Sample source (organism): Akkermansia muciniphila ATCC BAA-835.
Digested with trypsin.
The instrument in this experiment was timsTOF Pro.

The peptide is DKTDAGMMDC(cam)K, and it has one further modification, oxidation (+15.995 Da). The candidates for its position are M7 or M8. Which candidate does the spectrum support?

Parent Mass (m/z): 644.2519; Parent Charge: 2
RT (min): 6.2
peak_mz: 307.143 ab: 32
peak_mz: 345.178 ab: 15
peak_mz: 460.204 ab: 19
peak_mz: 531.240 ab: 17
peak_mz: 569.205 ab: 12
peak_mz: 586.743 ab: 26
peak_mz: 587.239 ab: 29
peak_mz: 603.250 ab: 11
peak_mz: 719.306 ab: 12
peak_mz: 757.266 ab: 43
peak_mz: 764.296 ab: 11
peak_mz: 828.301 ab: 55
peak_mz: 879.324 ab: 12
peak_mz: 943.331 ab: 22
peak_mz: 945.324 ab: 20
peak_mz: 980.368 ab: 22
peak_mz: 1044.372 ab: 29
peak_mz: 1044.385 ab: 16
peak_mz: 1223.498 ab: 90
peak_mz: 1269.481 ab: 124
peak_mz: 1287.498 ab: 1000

Judged by y4 at 569.205 and b7 at 719.306, the fit is to M8 and not to M7. Position of the modification: M8. Written out: DKTDAGMM(ox)DC(cam)K.

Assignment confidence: very strong, 99%
Identified fragments: precursor 1287.50 | y7 828.30 | y6 757.27 | y2 307.14 | y10(2+)+i 587.24 | y10(2+) 586.74 | y8 943.33 | b4 460.20 | b5 531.24 | y9 1044.39 | b3 345.18 | y4 569.21 | b7 719.31